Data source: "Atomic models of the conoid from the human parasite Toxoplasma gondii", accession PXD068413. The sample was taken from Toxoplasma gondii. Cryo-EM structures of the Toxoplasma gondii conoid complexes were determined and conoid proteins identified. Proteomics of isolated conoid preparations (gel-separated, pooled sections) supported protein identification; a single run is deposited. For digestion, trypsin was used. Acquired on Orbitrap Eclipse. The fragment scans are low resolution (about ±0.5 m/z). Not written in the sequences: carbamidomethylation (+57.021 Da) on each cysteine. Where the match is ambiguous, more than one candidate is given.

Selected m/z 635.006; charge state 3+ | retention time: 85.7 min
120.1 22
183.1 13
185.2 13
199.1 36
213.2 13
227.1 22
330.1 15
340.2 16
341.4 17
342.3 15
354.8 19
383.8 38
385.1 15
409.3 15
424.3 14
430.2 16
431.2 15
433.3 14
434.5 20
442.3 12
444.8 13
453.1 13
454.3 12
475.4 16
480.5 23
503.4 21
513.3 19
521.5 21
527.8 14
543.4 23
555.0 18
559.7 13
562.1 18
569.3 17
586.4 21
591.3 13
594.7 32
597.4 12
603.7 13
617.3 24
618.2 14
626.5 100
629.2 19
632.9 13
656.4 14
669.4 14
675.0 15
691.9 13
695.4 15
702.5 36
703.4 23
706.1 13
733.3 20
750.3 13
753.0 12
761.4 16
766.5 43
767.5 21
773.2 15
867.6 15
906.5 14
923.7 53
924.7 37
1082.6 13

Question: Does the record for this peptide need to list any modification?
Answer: Yes, the peptide has oxidation on M16.

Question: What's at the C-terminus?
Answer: R, that is, arginine.

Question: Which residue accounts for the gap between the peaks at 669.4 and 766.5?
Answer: The spacing comes out at 97.1. That corresponds to proline (P), residue mass 97.1.

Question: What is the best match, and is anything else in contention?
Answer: LLDPEINAGLTPTVFM(ox)R - very strong

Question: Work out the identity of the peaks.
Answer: 120.1: immonium F; 199.1: a2; 227.1: b2; 383.8: y6(2+); 555.0: y10(2+); 569.3: b11(2+); 629.2: precursor-H2O(3+); 669.4: y5; 733.3: y13(2+); 766.5: y6; 767.5: y6 13C; 867.6: y7; 923.7: b9; 924.7: b9 13C